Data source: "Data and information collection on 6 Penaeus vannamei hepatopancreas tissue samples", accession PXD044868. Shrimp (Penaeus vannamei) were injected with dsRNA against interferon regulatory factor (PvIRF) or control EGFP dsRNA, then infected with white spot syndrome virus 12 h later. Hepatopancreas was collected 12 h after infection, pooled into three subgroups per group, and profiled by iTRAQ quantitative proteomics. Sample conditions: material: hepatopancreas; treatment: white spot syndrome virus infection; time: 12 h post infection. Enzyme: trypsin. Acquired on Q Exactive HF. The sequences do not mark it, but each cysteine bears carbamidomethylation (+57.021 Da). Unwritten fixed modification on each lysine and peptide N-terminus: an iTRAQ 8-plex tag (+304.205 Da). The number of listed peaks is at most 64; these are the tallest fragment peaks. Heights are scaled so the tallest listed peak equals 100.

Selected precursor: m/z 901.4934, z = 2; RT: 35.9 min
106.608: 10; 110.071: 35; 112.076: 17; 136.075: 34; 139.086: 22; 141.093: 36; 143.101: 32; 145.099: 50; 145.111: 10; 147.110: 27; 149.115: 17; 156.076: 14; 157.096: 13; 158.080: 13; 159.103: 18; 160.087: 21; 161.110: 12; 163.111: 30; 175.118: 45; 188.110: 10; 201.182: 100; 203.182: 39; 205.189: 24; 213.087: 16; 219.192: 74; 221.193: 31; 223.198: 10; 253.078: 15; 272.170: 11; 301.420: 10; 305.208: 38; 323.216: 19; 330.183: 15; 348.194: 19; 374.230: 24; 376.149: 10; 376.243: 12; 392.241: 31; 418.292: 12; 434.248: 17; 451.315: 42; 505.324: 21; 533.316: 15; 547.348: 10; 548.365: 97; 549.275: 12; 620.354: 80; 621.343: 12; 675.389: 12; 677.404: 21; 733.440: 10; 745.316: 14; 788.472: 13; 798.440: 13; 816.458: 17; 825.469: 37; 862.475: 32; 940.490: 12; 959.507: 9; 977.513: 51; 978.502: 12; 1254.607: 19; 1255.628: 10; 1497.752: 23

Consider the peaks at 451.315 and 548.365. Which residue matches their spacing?
The spacing of 97.050 matches proline (P), whose residue mass is 97.053.

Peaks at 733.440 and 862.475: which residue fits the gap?
The residue mass of glutamate (E) is 129.043, which matches the gap of 129.035.

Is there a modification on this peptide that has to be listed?
Yes. Modification(s): deamidation on N6.

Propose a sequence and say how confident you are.
SLDLEN[Deamidated]YNPK
Chance of being right: 99%

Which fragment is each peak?
136.08 -> imm Y | 305.21 -> intact tag | 392.24 -> b1 | 451.32 -> y1 | 505.32 -> b2 | 548.37 -> y2 | 620.35 -> b3 | 733.44 -> b4 | 825.47 -> y4 | 862.48 -> b5 | 940.49 -> y5 | 977.51 -> b6 | 1254.61 -> b8

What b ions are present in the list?
b1, b2, b3, b4, b5, b6 and b8.

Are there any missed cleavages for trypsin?
None were missed.